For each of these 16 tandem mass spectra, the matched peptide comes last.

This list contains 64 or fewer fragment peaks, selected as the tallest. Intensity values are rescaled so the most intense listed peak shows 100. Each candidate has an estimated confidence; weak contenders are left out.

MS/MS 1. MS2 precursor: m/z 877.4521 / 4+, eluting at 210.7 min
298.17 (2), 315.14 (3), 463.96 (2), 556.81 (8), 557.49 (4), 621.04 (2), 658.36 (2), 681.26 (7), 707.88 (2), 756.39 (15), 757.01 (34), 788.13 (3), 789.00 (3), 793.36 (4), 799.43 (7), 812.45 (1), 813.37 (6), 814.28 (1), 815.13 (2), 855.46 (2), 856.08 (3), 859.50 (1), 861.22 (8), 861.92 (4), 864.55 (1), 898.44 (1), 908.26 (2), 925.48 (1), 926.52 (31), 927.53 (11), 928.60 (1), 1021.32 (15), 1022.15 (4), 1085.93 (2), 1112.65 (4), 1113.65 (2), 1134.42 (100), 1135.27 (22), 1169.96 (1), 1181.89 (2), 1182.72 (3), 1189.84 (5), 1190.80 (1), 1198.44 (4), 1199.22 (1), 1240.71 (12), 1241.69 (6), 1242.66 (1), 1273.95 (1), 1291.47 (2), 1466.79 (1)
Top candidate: (tmt)-IPEDEIWQPEPESVDVPARPITNTFLER (90%)
Cleavages seen: 8 of 27
Species: Rattus norvegicus
Residues the ladder does not order: I1-E5, P11-V14, D15-V16, P17-R28
Explained peaks:
556.81 b7²⁺
681.26 y18³⁺
707.88 y12²⁺
756.39 y20³⁺
799.43 y21³⁺
813.37 b5
814.28 b5 13C
815.13 y14²⁺
861.22 y22³⁺
926.52 b6
927.53 b6 13C
1021.32 y18²⁺
1085.93 y19²⁺
1112.65 b7
1113.65 b7 13C
1134.42 y20²⁺
1198.44 y21²⁺
1240.71 b8
1241.69 b8 13C

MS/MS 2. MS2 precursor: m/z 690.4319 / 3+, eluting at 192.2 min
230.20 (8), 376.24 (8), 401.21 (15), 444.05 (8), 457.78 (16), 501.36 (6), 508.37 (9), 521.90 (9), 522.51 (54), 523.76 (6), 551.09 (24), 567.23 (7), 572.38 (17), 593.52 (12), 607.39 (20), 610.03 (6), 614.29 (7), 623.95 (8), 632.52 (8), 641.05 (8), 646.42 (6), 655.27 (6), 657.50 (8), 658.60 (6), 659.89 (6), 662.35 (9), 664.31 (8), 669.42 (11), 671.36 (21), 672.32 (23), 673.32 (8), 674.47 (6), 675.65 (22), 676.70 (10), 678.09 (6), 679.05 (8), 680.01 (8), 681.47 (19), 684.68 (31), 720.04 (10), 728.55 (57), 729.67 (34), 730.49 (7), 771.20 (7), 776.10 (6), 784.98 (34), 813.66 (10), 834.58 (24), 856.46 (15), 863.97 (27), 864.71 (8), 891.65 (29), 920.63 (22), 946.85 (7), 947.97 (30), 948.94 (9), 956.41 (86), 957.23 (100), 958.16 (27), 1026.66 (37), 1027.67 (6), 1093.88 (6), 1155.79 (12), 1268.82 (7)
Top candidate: (tmt)-LTK(tmt)IEGLQNLVNLR (99%)
Cleavages seen: 13 of 13
Residues the ladder does not order: none
Explained peaks:
401.21 b3²⁺
457.78 b4²⁺
501.36 y4
522.51 b5²⁺
551.09 b6²⁺
607.39 b7²⁺
614.29 y5
671.36 b8²⁺
684.68 precursor-H2O³⁺
728.55 y6
729.67 y6 13C
776.10 b10-H2O²⁺
784.98 b10²⁺
813.66 y12²⁺
834.58 b11²⁺
856.46 y7
863.97 y13²⁺
891.65 b12²⁺
947.97 b13²⁺
1026.66 y9
1027.67 y9 13C
1155.79 y10
1268.82 y11

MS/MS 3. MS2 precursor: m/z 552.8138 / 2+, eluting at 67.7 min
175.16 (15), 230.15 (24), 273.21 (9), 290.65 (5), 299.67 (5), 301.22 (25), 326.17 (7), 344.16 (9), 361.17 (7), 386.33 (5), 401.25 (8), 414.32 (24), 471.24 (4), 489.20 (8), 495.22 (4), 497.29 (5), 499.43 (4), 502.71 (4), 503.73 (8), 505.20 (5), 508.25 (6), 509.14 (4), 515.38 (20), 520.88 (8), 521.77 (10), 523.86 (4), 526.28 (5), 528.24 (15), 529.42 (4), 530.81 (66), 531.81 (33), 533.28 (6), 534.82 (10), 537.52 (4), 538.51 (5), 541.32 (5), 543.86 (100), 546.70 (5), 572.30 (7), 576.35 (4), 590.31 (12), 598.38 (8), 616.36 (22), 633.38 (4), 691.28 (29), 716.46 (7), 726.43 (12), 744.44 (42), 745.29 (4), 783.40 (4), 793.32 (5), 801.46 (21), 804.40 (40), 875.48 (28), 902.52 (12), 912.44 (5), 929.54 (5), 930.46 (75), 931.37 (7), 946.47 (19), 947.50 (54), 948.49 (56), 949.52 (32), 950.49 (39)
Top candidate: (tmt)-ALTTQGER (99%)
Cleavages seen: 7 of 7
Species: Rattus norvegicus
Residues the ladder does not order: none
Explained peaks:
175.16 y1
273.21 a1
301.22 b1
344.16 y3-NH3
361.17 y3
386.33 a2
414.32 b2
471.24 y4-H2O
489.20 y4
497.29 b3-H2O
515.38 b3
543.86 precursor-H2O²⁺
572.30 y5-H2O
590.31 y5
598.38 b4-H2O
616.36 b4
691.28 y6
716.46 a5
726.43 b5-H2O
744.44 b5
745.29 b5 13C
783.40 b6-H2O
801.46 b6
804.40 y7
902.52 a7
912.44 b7-H2O
930.46 b7
931.37 b7 13C

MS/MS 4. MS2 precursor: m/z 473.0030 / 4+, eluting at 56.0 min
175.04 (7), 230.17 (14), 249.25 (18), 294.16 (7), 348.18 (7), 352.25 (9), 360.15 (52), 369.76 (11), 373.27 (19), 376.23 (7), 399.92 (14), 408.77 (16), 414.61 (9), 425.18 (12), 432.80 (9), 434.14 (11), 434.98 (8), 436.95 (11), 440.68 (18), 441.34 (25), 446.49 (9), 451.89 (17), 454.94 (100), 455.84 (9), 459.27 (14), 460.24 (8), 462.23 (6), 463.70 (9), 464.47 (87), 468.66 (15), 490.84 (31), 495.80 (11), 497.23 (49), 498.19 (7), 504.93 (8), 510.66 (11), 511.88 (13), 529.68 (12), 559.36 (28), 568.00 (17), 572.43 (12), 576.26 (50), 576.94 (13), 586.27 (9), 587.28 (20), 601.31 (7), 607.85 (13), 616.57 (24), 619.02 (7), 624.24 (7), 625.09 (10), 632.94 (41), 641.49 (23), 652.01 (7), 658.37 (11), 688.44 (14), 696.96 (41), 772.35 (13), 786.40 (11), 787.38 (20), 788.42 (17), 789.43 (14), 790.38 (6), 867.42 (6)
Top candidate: (tmt)-TQQANHIELQHGQR (99%)
Cleavages seen: 11 of 13
Species: Rattus norvegicus
Residues the ladder does not order: T1-Q2, G12-Q13
Explained peaks:
175.04 y1
249.25 y4²⁺
360.15 y3
369.76 y6²⁺
434.14 y7²⁺
459.27 b2
468.66 precursor-H2O⁴⁺
490.84 y8²⁺
497.23 y4
498.19 y4 13C
511.88 b7²⁺
559.36 y9²⁺ or a3
576.26 b8²⁺
587.28 b3
616.57 y10²⁺
625.09 y5
632.94 b9²⁺
652.01 y11²⁺
658.37 b4
696.96 b10²⁺
772.35 b5
867.42 y7

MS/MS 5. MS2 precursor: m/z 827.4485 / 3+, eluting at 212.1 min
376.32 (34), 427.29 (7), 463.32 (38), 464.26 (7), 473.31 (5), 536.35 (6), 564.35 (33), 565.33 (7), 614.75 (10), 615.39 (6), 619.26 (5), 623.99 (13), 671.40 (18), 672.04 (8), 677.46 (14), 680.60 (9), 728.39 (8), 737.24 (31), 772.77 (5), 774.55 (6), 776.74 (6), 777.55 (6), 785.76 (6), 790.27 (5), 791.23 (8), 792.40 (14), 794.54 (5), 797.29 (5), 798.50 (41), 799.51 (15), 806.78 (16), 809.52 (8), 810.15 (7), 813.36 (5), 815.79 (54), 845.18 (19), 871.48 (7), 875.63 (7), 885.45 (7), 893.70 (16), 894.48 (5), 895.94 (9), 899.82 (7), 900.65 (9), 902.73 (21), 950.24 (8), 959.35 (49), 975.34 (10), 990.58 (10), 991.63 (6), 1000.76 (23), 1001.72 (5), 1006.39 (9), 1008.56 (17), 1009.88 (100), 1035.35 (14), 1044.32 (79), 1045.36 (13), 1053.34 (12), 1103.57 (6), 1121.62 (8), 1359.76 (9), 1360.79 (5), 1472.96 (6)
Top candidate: (tmt)-VELNISC(cam)NSLLDTDLTSK(tmt) (99%)
Cleavages seen: 10 of 17
Residues the ladder does not order: V1-S6, C7-S9
Explained peaks:
376.32 y1
463.32 y2
464.26 y2 13C
564.35 y3
565.33 y3 13C
614.75 b9-H2O²⁺
623.99 b9²⁺
671.40 b10-H2O²⁺
677.46 y4
680.60 b10²⁺
737.24 b11²⁺
774.55 y5-H2O
792.40 y5
794.54 b12²⁺
798.50 b5 or y12²⁺
845.18 b13²⁺
885.45 b6
893.70 b14-H2O²⁺ or y6
902.73 b14²⁺
959.35 b15²⁺
990.58 y7-H2O
991.63 y7-H2O 13C
1000.76 b16-H2O²⁺
1008.56 y7
1009.88 b16²⁺
1044.32 b17-H2O²⁺
1053.34 b17²⁺
1103.57 y8-H2O
1121.62 y8
1359.76 b10
1360.79 b10 13C
1472.96 b11

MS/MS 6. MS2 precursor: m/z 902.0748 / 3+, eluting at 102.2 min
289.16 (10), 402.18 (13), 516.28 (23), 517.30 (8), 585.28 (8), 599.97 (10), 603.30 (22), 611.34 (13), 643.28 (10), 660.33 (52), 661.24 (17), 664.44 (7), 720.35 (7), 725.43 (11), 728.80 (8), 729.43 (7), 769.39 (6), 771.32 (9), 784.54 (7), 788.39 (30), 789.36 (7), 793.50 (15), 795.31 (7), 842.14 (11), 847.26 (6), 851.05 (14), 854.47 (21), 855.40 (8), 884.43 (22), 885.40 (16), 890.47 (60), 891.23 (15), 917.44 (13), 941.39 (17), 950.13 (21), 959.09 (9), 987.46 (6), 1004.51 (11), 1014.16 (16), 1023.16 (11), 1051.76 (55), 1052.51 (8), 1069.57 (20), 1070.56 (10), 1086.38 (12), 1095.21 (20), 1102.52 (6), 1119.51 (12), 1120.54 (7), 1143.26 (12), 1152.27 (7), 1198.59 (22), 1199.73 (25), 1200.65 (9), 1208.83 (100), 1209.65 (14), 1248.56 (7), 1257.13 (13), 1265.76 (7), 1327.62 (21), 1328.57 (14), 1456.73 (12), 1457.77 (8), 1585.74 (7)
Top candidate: (tmt)-NGPLNESQEEEEDSEQGSNLNR (99%)
Cleavages seen: 18 of 21
Species: Rattus norvegicus
Residues the ladder does not order: N1-L4
Explained peaks:
289.16 y2
402.18 y3
516.28 y4
517.30 y4 13C
585.28 y5-H2O
599.97 b9²⁺
603.30 y5
611.34 b4
643.28 y6-NH3
660.33 y6
661.24 y6 13C
664.44 b10²⁺
725.43 b5
728.80 b11²⁺
771.32 y7-NH3
784.54 b12-H2O²⁺
788.39 y7
789.36 y7 13C
793.50 b12²⁺
842.14 b13-H2O²⁺
851.05 b13²⁺
854.47 b6
855.40 b6 13C
917.44 y8
941.39 b7
950.13 b15-H2O²⁺
959.09 b15²⁺
987.46 y9-NH3
1004.51 y9
1014.16 b16-H2O²⁺
1023.16 b16²⁺
1051.76 b17²⁺
1052.51 b8-NH3
1069.57 b8
1070.56 b8 13C
1095.21 b18²⁺ or y19-H2O²⁺
1102.52 y10-NH3
1119.51 y10
1120.54 y10 13C
1198.59 b9
1199.73 b20-H2O²⁺
1208.83 b20²⁺
1248.56 y11
1265.76 b21²⁺
1327.62 b10
1328.57 b10 13C
1456.73 b11
1457.77 b11 13C
1585.74 b12

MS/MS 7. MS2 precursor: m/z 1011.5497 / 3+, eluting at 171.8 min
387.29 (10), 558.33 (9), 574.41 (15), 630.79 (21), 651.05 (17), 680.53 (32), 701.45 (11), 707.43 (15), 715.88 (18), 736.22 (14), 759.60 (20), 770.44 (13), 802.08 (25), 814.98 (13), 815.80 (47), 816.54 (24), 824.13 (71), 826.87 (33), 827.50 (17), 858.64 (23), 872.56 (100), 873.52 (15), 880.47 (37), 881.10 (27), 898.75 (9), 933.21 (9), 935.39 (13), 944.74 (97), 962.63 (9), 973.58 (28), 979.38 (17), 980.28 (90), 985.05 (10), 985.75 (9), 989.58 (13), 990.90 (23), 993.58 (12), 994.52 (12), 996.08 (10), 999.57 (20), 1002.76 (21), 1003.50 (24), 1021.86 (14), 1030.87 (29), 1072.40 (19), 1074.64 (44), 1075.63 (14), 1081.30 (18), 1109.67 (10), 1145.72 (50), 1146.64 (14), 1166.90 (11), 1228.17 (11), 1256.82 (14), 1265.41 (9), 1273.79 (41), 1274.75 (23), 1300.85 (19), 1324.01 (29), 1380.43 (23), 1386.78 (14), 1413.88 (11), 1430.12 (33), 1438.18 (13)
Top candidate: (tmt)-DMQK(tmt)GELVASEIQATTGNSQVLVR (99%)
Cleavages seen: 15 of 23
Species: Rattus norvegicus
Residues the ladder does not order: D1-E6, L7-V8, S19-V21
Explained peaks:
387.29 y3
574.41 b6²⁺
680.53 b8²⁺
701.45 y6
715.88 b9²⁺
759.60 b10²⁺
802.08 y15²⁺
824.13 b11²⁺
872.56 y8
873.52 y8 13C
880.47 b12²⁺
944.74 b13²⁺
973.58 y9
980.28 b14²⁺
1030.87 b15²⁺
1074.64 y10
1075.63 y10 13C
1081.30 b16²⁺
1109.67 b17²⁺
1145.72 y11
1146.64 y11 13C
1166.90 b18²⁺
1265.41 b20-H2O²⁺
1273.79 y12
1274.75 y12 13C
1324.01 b21²⁺
1380.43 b22²⁺
1386.78 y13
1413.88 b9-NH3
1430.12 b23²⁺

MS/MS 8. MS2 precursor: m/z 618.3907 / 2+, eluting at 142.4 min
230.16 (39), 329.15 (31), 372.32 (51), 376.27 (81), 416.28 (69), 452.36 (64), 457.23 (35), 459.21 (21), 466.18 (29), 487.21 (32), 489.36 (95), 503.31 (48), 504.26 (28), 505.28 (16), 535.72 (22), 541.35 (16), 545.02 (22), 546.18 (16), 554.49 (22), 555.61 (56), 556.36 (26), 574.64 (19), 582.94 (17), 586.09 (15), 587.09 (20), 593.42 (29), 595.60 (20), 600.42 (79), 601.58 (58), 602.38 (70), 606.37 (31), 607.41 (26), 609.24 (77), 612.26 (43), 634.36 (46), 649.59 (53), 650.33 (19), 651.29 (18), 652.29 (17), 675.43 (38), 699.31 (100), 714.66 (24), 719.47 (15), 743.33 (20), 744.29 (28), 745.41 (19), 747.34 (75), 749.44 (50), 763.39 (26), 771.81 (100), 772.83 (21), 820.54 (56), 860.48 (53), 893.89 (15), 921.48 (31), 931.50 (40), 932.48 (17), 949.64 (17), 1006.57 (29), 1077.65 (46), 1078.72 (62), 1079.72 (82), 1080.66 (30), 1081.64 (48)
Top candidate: (tmt)-GEAFILK(tmt) (99%)
Cleavages seen: 6 of 6
Residues the ladder does not order: none
Explained peaks:
376.27 y1
416.28 b2
459.21 a3
487.21 b3
489.36 y2
602.38 y3
609.24 precursor-H2O²⁺
634.36 b4
719.47 a5
747.34 b5
749.44 y4
820.54 y5
860.48 b6
949.64 y6

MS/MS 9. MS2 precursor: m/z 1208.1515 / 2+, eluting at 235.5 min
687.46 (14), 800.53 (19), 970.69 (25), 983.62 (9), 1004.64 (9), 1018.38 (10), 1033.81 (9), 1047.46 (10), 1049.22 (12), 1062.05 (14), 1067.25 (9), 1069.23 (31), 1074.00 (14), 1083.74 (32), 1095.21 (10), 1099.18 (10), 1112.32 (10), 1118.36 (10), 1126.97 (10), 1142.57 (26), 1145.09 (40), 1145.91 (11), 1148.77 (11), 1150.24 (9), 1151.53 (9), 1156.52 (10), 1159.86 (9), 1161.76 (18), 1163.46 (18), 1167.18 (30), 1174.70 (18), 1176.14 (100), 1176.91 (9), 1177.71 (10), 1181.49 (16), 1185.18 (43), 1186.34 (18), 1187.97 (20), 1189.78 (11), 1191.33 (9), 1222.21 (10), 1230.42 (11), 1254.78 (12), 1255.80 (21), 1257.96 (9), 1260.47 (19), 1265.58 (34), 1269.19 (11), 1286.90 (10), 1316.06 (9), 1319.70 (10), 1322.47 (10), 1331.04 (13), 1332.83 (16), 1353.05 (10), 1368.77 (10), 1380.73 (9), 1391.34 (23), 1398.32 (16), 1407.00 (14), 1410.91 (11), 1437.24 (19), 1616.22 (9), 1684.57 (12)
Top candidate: (tmt)-EISQLGIIGDITLTSASHAM(ox)I (90%)
Cleavages seen: 7 of 20
Residues the ladder does not order: E1-Q4, G6-I7, G9-D10, T12-A19, M20-I21
Explained peaks:
687.46 b4
800.53 b5
970.69 b7
1047.46 y10
1069.23 b19²⁺
1083.74 b8
1255.80 b10
1332.83 y13
1368.77 b11

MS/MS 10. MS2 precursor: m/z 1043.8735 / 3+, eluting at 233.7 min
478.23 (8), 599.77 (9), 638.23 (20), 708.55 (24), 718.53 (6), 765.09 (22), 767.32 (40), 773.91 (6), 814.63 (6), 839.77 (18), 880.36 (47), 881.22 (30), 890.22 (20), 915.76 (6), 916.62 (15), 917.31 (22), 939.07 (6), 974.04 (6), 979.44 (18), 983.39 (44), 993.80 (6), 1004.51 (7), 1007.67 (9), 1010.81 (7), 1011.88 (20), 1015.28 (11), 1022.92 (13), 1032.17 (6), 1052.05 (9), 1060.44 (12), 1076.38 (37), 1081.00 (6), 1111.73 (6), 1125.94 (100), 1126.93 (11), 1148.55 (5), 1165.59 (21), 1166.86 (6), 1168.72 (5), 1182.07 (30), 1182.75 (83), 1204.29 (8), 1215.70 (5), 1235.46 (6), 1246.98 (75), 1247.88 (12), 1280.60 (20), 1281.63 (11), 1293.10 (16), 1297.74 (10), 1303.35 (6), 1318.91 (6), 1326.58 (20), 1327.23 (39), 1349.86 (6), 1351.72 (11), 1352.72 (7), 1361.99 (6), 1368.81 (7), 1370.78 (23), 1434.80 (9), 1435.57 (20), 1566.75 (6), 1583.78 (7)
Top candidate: (tmt)-HGILATQVVALTLMTADGEVLEC(cam)SESR (99%)
Cleavages seen: 12 of 26
Species: Rattus norvegicus
Residues the ladder does not order: H1-L13, S24-E25, S26-R27
Explained peaks:
478.23 y4
638.23 y5
765.09 b13-H2O²⁺
767.32 y6
773.91 b13²⁺
839.77 b14²⁺
880.36 y7
881.22 y7 13C
890.22 b15²⁺
916.62 b16-H2O²⁺
974.04 b17-H2O²⁺
979.44 y8
983.39 b17²⁺
1011.88 b18²⁺
1032.17 y19-H2O²⁺
1076.38 b19²⁺
1125.94 b20²⁺
1165.59 y10
1182.07 b21²⁺
1246.98 b22²⁺
1280.60 y11
1281.63 y11 13C
1326.58 b23²⁺
1351.72 y12
1352.72 y12 13C
1434.80 b25²⁺
1435.57 y13-NH3
1583.78 y14

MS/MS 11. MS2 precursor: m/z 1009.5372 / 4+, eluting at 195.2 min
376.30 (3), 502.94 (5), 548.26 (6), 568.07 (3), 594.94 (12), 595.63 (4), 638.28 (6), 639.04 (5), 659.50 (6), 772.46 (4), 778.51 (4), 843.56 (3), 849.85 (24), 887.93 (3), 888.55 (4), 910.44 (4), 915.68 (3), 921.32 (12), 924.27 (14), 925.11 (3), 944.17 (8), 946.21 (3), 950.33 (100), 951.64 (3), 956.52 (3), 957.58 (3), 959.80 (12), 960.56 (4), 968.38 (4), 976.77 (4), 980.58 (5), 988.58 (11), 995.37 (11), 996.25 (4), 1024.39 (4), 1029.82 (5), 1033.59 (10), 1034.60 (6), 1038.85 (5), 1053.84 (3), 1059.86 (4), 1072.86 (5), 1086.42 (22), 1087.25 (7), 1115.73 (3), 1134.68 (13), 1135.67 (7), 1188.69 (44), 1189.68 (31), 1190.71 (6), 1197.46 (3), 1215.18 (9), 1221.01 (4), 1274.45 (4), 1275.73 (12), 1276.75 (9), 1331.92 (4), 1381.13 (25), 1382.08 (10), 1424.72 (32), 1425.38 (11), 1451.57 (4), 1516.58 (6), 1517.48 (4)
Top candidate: (tmt)-VTEFNNVTPLSEEEVASIK(tmt)DVSPSPETETAK(tmt) (90%)
Cleavages seen: 11 of 30
Species: Rattus norvegicus
Residues the ladder does not order: V1-V7, P9-V15, K19-V21, P23-S24, P25-E26, T27-A30
Explained peaks:
376.30 y1
502.94 y7²⁺
594.94 y9²⁺
659.50 y4-H2O
778.51 y5
924.27 y13²⁺
959.80 b15²⁺
980.58 y14²⁺
995.37 b16²⁺
1024.39 y15²⁺
1033.59 b7
1034.60 b7 13C
1059.86 y16²⁺
1086.42 b18-H2O²⁺
1134.68 b8
1135.67 b8 13C
1188.69 y9
1189.68 y9 13C
1275.73 y10
1276.75 y10 13C
1381.13 b21²⁺
1424.72 b22²⁺
1451.57 y23²⁺
1516.58 b24²⁺

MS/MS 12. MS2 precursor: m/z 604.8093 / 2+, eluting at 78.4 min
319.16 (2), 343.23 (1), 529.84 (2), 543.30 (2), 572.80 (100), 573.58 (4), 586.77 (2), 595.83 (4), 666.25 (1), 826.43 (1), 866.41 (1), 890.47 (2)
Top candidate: (tmt)-LAEAM(ox)ESGR (90%)
Cleavages seen: 3 of 8
Species: Rattus norvegicus
Residues the ladder does not order: A2-E3, A4-E6, S7-R9
Explained peaks:
319.16 y3
343.23 b1
543.30 b3
595.83 precursor-H2O²⁺
890.47 b6

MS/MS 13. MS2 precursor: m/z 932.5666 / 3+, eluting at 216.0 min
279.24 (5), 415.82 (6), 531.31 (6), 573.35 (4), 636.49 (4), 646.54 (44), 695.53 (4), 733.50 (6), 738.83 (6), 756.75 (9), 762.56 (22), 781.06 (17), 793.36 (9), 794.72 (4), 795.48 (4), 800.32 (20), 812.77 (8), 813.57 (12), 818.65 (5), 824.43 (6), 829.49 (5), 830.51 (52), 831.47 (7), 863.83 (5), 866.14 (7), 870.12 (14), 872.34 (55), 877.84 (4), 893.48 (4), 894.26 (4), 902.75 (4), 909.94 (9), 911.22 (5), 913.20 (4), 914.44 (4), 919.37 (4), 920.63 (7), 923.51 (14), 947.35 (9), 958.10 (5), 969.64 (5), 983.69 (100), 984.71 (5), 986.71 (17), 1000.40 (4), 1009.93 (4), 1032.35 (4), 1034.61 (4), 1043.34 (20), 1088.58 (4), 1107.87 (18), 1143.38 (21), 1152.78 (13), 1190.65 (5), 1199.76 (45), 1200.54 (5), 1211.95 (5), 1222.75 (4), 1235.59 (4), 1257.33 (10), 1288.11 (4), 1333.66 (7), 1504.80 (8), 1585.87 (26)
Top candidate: (tmt)-DLDIK(tmt)PITTGIINLPPPYK(tmt) (90%)
Cleavages seen: 6 of 18
Residues the ladder does not order: D1-D3, I4-G10, N13-L14, P17-K19
Explained peaks:
415.82 y5²⁺
573.35 b3
636.49 y3
733.50 y4
756.75 b10²⁺
813.57 b11²⁺ or y5-NH3
830.51 y5
831.47 y5 13C
870.12 b12²⁺
983.69 b14²⁺
1032.35 b15²⁺
1152.78 y8-H2O

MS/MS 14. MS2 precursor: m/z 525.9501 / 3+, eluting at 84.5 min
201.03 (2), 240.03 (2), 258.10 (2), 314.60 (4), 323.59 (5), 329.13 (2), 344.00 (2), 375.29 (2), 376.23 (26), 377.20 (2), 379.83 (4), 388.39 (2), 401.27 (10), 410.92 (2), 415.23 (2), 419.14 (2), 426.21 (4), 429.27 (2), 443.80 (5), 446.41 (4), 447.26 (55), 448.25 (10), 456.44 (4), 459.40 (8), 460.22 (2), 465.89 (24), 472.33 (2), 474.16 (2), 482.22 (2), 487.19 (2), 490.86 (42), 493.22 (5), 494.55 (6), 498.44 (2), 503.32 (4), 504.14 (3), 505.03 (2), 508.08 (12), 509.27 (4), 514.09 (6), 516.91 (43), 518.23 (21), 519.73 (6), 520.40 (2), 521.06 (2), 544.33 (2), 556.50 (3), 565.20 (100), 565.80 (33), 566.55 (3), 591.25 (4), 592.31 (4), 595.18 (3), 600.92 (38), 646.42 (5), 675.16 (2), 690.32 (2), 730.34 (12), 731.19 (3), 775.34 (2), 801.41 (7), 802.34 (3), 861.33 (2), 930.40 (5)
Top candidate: (tmt)-NAEGEAEQAAK(tmt) (99%)
Cleavages seen: 8 of 10
Residues the ladder does not order: N1-A2, G4-E5
Explained peaks:
376.23 y1
377.20 y1 13C
388.39 y5²⁺
401.27 b6²⁺
415.23 b2
429.27 y2-H2O
447.26 y2
448.25 y2 13C
465.89 b7²⁺
508.08 y8-H2O²⁺ or y8-NH3²⁺
516.91 y8²⁺
518.23 y3
544.33 b3
565.20 b9²⁺
600.92 b10²⁺
646.42 y4
730.34 b5
731.19 b5 13C
775.34 y5
801.41 b6
802.34 b6 13C
930.40 b7

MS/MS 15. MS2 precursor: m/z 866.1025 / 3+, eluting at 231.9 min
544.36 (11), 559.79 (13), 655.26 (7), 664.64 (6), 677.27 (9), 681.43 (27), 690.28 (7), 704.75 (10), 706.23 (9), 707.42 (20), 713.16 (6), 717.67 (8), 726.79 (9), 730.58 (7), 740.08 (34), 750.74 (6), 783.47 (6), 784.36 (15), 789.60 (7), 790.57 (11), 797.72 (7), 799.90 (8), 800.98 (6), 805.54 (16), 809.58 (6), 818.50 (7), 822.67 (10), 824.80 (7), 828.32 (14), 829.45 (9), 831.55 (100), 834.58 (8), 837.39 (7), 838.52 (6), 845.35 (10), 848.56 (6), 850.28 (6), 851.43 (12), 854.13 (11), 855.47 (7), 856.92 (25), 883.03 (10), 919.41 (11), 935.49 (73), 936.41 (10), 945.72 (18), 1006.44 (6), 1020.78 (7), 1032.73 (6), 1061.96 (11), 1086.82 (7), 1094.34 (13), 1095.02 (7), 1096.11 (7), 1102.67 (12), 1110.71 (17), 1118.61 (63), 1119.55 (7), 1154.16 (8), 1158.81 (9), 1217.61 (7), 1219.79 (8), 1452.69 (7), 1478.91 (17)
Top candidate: (tmt)-YSGGLPMPPSYVPIAMSELSDR (90%)
Cleavages seen: 11 of 21
Residues the ladder does not order: S2-L5, P6-M7, P9-Y11, P13-I14, S17-L19, D21-R22
Explained peaks:
559.79 y10²⁺
681.43 b11-H2O²⁺
706.23 y6
707.42 b5
740.08 b12²⁺
822.67 y15-H2O²⁺
831.55 y15²⁺
837.39 y7
845.35 b14²⁺
935.49 b7
936.41 b7 13C
945.72 y17²⁺
1032.73 b8
1102.67 y21²⁺
1110.71 b19²⁺
1118.61 y10
1119.55 y10 13C
1154.16 b20²⁺
1217.61 y11
1478.91 b12

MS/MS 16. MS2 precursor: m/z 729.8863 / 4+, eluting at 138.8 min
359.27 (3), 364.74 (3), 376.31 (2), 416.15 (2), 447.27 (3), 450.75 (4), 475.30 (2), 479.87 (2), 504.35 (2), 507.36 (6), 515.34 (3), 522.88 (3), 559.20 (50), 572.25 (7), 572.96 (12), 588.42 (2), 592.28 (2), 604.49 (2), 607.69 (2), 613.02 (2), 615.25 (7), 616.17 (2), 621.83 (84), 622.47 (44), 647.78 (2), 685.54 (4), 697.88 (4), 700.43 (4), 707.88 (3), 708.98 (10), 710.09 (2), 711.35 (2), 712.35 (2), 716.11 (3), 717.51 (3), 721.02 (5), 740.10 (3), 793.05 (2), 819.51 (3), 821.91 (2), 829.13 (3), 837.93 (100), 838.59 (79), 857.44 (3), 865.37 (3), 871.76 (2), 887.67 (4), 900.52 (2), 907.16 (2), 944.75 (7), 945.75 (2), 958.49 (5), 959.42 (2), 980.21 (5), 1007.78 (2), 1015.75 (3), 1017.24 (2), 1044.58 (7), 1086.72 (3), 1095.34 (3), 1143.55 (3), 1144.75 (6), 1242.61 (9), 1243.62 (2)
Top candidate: (tmt)-GC(cam)PALGDENVPVYK(tmt)PQTLDTQR (90%)
Cleavages seen: 6 of 21
Residues the ladder does not order: G1-C2, P3-D7, P11-K14, P15-R22
Explained peaks:
447.27 b2
559.20 y12³⁺
621.83 b10²⁺
837.93 y12²⁺
887.67 y13²⁺
900.52 b7
944.75 y14²⁺
958.49 y8
959.42 y8 13C
980.21 b14²⁺
1143.55 b9
1242.61 b10
1243.62 b10 13C

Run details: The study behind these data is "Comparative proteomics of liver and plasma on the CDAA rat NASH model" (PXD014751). Sampled organism(s): Rattus norvegicus. Sample conditions: strain: Han Wistar (RjHan:WI); time: 12 weeks on diet; diet: CDAA and CSAA animals mixed in one TMT plex. Digestion enzyme: trypsin. Instrument: Orbitrap Fusion Lumos (fragmentation by CID). The fragment scans are low resolution (about ±0.5 m/z).